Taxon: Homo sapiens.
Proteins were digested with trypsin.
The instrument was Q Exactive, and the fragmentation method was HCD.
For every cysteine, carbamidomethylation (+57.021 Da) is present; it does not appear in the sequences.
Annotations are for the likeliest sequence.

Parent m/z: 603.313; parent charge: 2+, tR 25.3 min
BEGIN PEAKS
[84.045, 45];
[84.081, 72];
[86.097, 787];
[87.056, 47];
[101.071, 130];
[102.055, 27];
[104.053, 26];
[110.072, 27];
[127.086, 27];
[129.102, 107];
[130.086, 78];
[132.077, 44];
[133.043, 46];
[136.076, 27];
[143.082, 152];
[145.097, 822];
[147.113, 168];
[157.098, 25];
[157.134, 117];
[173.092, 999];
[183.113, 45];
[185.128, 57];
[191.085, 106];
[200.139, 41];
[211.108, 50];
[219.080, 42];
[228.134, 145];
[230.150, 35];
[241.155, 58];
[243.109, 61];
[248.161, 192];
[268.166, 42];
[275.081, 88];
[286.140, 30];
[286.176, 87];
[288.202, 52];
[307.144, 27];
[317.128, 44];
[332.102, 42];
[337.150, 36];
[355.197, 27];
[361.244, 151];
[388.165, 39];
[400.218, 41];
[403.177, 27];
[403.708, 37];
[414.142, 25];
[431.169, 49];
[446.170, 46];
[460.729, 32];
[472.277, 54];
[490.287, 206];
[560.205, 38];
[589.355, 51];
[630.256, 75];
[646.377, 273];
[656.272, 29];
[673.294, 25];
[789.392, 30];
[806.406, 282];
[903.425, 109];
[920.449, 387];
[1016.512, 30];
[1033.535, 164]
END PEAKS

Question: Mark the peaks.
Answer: y1 at 147.11 | y2 at 248.16 | y3 at 361.24 | y4 at 490.29 | y5 at 589.36 | y6 at 646.38 | y7 at 806.41 | y7^2 at 403.71 | y8 at 920.45 | y8^2 at 460.73 | y9 at 1033.54 | b2 at 173.09 | b3 at 286.18 | b4 at 400.22 | y1-H2O at 129.10 | y1-NH3 at 130.09 | y2-H2O at 230.15 | y4-H2O at 472.28 | y8-NH3 at 903.43 | y9-NH3 at 1016.51 | b3-H2O at 268.17 | a2 at 145.10 | int(GV) at 157.10 | int(AL-CO) at 157.13 | int(AL) at 185.13 | int(LN-CO) at 200.14 | int(LN) at 228.13 | int(NC) at 275.08 | int(GVE) at 286.14 | int(CGV) at 317.13 | int(NCG) at 332.10 | int(LNC) at 388.17 | int(NCGV) at 431.17 | int(CGVE) at 446.17 | imm. E-H2O at 84.05 | imm. K-NH3 at 84.08 | imm. L/I at 86.10 | imm. N at 87.06 | imm. E at 102.06 | imm. C(cam) at 133.04

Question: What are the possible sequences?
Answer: TALNCGVELTK (0.99)

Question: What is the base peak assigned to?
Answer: The signal at m/z 173.092 corresponds to b2, namely the first 2 residues (TA), charge 1+.